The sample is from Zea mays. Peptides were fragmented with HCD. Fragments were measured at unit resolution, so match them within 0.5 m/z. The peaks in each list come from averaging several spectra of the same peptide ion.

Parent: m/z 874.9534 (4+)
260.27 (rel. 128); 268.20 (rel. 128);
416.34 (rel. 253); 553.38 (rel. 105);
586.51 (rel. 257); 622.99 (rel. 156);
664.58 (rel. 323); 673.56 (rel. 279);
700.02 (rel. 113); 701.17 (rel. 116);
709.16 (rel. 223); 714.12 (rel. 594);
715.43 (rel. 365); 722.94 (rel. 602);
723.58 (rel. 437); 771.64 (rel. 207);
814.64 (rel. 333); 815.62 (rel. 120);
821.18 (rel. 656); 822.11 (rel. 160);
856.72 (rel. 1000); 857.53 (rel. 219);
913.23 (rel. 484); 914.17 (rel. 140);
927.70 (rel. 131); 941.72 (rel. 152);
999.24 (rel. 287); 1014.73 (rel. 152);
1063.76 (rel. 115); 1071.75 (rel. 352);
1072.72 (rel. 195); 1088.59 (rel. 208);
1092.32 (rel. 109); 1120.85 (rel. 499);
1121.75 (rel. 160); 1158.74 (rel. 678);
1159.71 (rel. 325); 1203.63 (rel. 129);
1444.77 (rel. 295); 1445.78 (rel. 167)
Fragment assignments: y2 = 260.27; y4 = 416.34; y6 = 586.51; y7 = 715.43; y8 = 814.64; y9 = 927.70; y10 = 1014.73; y11 = 1071.75; y12 = 1158.74; b11 2+ = 622.99; b12 2+ = 673.56; b13 = 1444.77; b13 2+ = 722.94; b14 2+ = 771.64; b15 2+ = 821.18; b16 2+ = 856.72; b17 2+ = 913.23; b18 2+ = 941.72; b19 2+ = 999.24; b20 2+ = 1063.76; b21 2+ = 1092.32; b22 2+ = 1120.85; y8 isotope = 815.62; y11 isotope = 1072.72; y12 isotope = 1159.71; b13 isotope = 1445.78
Possible identities:
- YRTELQGSHGDTVPVALGDEGGVSGSLVEGLGVLK, probability 0.99
Calculated mass: 3495.7845 Da
Backbone bonds with an ion: 21 of 34